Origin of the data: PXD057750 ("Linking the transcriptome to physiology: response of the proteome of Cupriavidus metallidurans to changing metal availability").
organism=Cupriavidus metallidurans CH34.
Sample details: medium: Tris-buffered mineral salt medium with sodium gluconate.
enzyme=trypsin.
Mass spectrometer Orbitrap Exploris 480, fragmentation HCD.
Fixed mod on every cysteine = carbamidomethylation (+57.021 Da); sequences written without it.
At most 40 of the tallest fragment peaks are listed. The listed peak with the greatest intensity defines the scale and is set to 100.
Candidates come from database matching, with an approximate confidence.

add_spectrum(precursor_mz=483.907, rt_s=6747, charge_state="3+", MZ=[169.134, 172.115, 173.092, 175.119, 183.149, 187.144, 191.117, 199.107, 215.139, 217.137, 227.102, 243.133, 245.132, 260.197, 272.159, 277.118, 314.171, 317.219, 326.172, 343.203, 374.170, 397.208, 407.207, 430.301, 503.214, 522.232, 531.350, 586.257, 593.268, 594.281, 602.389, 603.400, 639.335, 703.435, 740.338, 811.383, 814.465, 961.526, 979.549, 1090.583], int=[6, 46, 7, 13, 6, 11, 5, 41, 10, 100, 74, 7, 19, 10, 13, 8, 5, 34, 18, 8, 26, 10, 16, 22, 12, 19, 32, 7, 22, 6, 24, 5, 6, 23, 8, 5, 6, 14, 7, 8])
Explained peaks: 175.119 (y(1) +R), 407.207 (y(3) +TM), 522.232 (y(4) +D), 593.268 (y(5) +A), 740.338 (y(6) +F), 811.383 (y(7) +A), 243.133 (b(2) +LE), 314.171 (b(3) +A), 639.335 (b(6) +PLD), 215.139 (a(2))
Likeliest peptide: LEAPLDAFADTMR
Estimated probability: 99%
Close rivals: none found
Mods: none | Matched intensity: 15% | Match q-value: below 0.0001 | Source protein: Shikimate dehydrogenase (NADP(+)) (aroE, Q1LIV0) | Protein positions: 53-65 | Precursor neutral mass: 1448.699 Da